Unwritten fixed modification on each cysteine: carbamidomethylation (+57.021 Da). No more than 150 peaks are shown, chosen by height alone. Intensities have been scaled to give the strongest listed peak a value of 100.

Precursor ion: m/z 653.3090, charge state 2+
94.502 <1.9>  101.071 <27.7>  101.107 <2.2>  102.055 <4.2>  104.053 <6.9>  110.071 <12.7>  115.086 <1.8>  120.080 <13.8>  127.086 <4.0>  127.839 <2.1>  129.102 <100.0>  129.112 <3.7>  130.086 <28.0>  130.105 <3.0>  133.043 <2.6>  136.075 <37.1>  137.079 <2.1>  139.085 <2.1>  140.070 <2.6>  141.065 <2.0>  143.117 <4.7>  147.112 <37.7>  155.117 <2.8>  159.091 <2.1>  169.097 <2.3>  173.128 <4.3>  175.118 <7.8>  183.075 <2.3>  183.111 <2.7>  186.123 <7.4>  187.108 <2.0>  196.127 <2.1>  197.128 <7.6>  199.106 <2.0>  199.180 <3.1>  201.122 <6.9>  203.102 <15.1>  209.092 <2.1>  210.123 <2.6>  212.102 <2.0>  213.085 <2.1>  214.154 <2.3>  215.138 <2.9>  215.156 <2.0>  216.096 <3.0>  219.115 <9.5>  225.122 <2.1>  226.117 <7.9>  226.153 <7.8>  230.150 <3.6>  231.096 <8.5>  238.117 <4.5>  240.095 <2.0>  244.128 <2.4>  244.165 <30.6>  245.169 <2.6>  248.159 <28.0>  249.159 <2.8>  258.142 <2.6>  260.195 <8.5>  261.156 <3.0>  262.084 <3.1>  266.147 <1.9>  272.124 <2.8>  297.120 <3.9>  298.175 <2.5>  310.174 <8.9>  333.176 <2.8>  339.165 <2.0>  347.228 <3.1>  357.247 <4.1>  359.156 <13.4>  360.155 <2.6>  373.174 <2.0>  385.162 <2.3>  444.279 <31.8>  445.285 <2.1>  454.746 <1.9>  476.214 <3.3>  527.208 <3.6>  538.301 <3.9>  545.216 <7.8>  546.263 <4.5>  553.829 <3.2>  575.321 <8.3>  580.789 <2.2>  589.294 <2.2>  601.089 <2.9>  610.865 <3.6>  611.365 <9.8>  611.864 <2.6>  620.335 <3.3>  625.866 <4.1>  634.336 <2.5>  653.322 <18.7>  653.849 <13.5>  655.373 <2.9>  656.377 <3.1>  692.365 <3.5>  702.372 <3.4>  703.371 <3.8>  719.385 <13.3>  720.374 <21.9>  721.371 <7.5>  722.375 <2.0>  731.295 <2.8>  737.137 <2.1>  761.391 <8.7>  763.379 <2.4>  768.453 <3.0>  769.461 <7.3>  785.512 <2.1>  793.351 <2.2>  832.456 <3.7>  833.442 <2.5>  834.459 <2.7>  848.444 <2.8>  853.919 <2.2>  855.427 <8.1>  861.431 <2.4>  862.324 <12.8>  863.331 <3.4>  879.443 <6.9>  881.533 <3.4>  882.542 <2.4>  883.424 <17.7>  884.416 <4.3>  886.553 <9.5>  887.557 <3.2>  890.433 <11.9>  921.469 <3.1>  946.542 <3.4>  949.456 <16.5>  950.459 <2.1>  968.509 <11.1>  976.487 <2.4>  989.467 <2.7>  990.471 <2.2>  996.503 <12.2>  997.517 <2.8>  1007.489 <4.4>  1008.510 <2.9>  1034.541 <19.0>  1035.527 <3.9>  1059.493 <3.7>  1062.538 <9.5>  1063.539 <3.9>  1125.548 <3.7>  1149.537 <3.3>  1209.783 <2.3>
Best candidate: DGDKEWMPVTK
Estimated confidence: 99%
Modifications: none; Calculated mass: 1304.6071 Da; Precursor mass error: -2.8 ppm; Bond coverage: 7 of 10; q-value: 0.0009; Protein: Small ribosomal subunit protein uS5 (MEDL_48894, A0A8S3TRQ2); Organism: Mytilus edulis; Neutral mass: 1304.603 Da; Residues the ladder does not order: D1-K4
Labelled peaks:
  129.10 y1-H2O
  147.11 y1
  444.28 y4
  248.16 y2
  130.09 y1-NH3
  862.32 b7
  890.43 y7
  761.39 y6
  575.32 y5
  545.22 b5
  104.05 Imm-M
  102.06 Imm-E
  230.15 y2-H2O
  527.21 b5-H2O
  863.33 b7 isotope
  347.23 y3
  130.11 y1-H2O isotope
  731.30 b6
  298.18 int. PVT
  101.11 Imm-K
  445.29 y4 isotope
  159.09 Imm-W

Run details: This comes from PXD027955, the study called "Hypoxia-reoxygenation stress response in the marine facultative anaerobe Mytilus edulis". Sampled organism(s): Mytilus edulis. Recorded for this sample: material: digestive gland mitochondria; extract: phosphoprotein enrichment; treatment: normoxic control. Cleavage enzyme: trypsin. The mass spectrometer used for acquisition was Q Exactive.